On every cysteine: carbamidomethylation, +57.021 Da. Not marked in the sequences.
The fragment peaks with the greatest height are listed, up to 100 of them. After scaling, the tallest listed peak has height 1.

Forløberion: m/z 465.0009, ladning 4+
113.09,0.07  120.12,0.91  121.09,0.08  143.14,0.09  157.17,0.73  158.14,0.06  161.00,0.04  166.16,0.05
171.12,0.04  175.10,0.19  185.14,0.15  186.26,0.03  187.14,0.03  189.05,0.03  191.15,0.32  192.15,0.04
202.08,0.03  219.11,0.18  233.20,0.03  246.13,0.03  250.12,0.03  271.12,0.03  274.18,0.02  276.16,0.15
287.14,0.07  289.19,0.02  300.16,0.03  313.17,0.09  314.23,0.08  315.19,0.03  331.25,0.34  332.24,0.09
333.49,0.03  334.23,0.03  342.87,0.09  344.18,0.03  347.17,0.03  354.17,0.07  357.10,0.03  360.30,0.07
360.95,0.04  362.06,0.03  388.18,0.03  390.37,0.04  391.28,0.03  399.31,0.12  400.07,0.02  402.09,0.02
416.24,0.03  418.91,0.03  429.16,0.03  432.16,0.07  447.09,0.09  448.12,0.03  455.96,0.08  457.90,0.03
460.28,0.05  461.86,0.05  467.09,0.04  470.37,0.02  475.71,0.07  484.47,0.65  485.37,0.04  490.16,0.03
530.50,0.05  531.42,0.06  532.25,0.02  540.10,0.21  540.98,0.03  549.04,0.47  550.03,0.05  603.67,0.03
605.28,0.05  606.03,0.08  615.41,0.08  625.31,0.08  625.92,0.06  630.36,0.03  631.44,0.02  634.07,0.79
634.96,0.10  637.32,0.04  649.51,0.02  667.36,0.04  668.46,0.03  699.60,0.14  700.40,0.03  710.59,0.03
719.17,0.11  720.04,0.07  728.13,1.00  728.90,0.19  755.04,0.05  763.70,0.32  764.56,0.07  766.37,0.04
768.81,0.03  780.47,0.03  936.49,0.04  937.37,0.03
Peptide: AIFAGMGLEGLLHTDRR [confident, 99%]
Modifications: none
Chemical formula: C81H133N25O23S
Theoretical neutral mass: 1855.9727 Da
Bond coverage: 11 of 16
Peak assignments:
728.13  y13++
120.12  imm(F)
634.07  y11++
157.17  a2 or y1-H2O
484.47  y8++
549.04  y9++
331.25  y2
763.70  y14++
175.10  y1
185.14  b2
699.60  y12++
399.31  y6++
719.17  y13-H2O++
342.87  y5++
313.17  y2-H2O
625.31  y11-H2O++ or y11-NH3++
460.28  b5

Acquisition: The study covers Rhizobium sp. Leaf68 and Sphingomonas sp. Leaf257. The digestion used trypsin. The peptide ions were fragmented by HCD; the mass spectrometer was Orbitrap Fusion. Expect fragment mass errors of up to 0.5 m/z.